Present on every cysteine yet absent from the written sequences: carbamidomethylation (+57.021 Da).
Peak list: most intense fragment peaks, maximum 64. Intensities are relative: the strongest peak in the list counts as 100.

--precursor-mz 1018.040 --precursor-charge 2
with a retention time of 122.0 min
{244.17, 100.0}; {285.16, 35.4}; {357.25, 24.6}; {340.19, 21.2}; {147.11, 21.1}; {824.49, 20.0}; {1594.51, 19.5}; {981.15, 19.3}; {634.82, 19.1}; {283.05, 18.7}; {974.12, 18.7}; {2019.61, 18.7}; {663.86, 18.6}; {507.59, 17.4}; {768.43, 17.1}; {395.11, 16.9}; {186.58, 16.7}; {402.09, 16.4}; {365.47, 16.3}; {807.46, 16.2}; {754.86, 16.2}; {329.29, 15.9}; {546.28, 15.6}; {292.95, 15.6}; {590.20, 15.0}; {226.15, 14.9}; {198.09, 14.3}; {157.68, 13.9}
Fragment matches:
147.11	y1 +K
244.17	y2 +P
357.25	y3 +I
824.49	y7
285.16	b3 +GLN
768.43	b7
226.15	y2-H2O
807.46	y7-NH3
340.19	internal PEL
Possible peptides:
- GLNLEQLEQADQPELIPK (confidence 90%)
Molecular formula: C89H147N23O31; Calculated monoisotopic mass: 2034.0633 Da; Intensity explained: 46%; Backbone bonds with an ion: 6 of 17; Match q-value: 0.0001; From protein: Serpin family A member 10 (SERPINA10, A0A671W5J0); Residues: 88-105; Protein's organism: Sparus aurata; Precursor neutral mass: 2034.065 Da; Order not fixed by the main ion series: G1-N3, L4-L7, E8-D11, Q12-L15

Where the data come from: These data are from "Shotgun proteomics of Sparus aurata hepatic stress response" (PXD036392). The sample was prepared from Sparus aurata. Experimental condition: material: liver; trial: net handling; time: 45 days. The enzyme used for digestion was trypsin. Acquisition instrument: Q Exactive.